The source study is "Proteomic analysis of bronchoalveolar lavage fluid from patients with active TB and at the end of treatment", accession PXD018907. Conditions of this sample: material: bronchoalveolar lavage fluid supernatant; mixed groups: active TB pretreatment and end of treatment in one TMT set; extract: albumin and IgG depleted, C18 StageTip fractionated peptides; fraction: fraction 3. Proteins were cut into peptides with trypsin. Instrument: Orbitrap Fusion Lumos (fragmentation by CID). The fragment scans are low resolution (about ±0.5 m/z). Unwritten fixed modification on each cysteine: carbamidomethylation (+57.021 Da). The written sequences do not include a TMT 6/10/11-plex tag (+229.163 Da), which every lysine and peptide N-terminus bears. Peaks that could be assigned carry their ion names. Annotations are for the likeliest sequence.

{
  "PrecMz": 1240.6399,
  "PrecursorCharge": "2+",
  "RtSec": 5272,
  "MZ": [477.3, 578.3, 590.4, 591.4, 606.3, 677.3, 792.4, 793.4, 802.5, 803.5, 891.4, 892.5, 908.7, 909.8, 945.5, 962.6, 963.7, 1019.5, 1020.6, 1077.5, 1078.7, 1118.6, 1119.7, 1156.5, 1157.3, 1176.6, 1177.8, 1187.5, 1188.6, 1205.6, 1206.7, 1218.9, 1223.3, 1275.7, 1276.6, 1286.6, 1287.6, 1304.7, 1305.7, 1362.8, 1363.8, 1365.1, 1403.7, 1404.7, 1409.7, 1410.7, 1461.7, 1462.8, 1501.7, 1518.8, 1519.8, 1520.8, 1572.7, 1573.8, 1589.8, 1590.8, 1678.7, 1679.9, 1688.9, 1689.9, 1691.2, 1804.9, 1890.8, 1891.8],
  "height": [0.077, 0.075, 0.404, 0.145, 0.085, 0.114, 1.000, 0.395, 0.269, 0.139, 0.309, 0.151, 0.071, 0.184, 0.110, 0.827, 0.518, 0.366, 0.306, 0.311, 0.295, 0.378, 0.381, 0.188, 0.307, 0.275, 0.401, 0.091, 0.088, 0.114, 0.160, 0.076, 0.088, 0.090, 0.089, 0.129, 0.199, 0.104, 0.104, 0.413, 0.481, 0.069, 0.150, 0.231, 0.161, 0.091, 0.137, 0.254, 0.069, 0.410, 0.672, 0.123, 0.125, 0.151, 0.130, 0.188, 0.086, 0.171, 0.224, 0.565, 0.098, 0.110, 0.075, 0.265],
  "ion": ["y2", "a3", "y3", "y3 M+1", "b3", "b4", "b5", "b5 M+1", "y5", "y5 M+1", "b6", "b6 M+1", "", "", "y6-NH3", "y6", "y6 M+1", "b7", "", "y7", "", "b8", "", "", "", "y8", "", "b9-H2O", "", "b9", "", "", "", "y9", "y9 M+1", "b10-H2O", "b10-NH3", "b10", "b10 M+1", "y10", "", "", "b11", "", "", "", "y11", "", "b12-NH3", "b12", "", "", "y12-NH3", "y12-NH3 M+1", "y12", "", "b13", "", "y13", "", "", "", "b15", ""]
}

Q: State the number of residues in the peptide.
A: Its length is 18 residues.

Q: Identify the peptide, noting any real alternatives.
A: DNFADVQVSVVDCPDLTK
Match confidence: 99%
Other candidates: none found

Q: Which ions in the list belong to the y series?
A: y2, y3, y5, y6, y7, y8, y9, y10, y11, y12 and y13.